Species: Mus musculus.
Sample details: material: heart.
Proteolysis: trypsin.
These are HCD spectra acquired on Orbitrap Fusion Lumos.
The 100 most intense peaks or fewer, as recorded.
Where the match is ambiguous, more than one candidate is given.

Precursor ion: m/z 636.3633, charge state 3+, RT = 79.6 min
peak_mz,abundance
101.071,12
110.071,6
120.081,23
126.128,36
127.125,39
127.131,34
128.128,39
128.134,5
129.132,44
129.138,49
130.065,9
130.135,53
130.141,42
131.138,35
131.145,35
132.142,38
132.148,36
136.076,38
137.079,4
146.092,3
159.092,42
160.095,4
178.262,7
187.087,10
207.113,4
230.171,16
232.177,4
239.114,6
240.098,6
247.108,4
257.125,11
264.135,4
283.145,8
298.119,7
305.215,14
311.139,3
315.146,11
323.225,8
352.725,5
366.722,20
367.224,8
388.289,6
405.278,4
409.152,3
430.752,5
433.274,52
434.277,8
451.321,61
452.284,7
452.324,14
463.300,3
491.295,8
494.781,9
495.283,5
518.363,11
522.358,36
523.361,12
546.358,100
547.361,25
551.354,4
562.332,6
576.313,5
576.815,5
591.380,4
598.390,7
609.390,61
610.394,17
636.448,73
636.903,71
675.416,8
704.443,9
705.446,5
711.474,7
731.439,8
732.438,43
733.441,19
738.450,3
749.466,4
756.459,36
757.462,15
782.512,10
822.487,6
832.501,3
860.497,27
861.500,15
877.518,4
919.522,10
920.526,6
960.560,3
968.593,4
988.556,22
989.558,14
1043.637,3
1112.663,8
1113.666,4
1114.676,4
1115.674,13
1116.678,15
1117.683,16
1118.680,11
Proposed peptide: [+304.2071]-QIWQQYFSAK[+304.2071], 0.99
Modifications: a TMTpro tag on the N-terminus and a TMTpro tag on K10
Formula: C78[13C]14H137N17[15N]4O22
Calculated mass: 1906.0598 Da
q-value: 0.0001
Protein: ATP synthase mitochondrial F1 complex assembly factor 1 (Atpaf1, Q811I0)
Location: 159-168
Order not shown by the fragments: none
Assigned peaks: 101.071 immonium Q; 120.081 immonium F; 126.128 reporter; 127.125 reporter; 127.131 reporter; 128.128 reporter; 128.134 reporter; 129.132 reporter; 129.138 reporter; 130.135 reporter; 130.141 reporter; 131.138 reporter; 131.145 reporter; 132.142 reporter; 132.148 reporter; 136.076 immonium Y; 137.079 immonium Y M+1; 159.092 immonium W; 160.095 immonium W M+1; 257.125 int. QQ; 283.145 int. YF-CO; 305.215 tag ion; 311.139 int. YF; 315.146 int. WQ; 405.278 a1; 433.274 b1; 434.277 b1 M+1; 451.321 y1; 452.324 y1 M+1; 518.363 a2; 522.358 y2; 523.361 y2 M+1; 546.358 b2; 547.361 b2 M+1; 591.380 y3-H2O; 609.390 y3; 610.394 y3 M+1; 704.443 a3; 705.446 a3 M+1; 732.438 b3; 733.441 b3 M+1; 738.450 y4-H2O; 756.459 y4; 757.462 y4 M+1; 832.501 a4; 860.497 b4; 861.500 b4 M+1; 919.522 y5; 920.526 y5 M+1; 960.560 a5; 988.556 b5; 989.558 b5 M+1